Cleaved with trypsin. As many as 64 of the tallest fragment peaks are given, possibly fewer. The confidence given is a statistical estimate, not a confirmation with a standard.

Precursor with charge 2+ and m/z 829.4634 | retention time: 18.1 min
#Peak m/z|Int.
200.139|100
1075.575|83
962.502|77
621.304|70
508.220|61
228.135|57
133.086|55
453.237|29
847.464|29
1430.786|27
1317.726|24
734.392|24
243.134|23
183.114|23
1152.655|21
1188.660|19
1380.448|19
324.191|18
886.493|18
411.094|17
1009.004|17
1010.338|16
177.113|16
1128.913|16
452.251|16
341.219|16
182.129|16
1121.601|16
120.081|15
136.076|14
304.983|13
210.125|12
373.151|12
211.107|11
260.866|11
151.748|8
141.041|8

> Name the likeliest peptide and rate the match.
QVLEILDLIINSC[+57.0215]K (99%)

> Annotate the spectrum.
200.139  a2
1075.575  y9
962.502  y8
621.304  y5
508.220  y4
228.135  b2
453.237  b4-NH3
847.464  y7
1430.786  y12
1317.726  y11
734.392  y6
243.134  int. LE
1188.660  y10
324.191  b3-NH3
452.251  b4-H2O
341.219  b3
210.125  b2-H2O
211.107  b2-NH3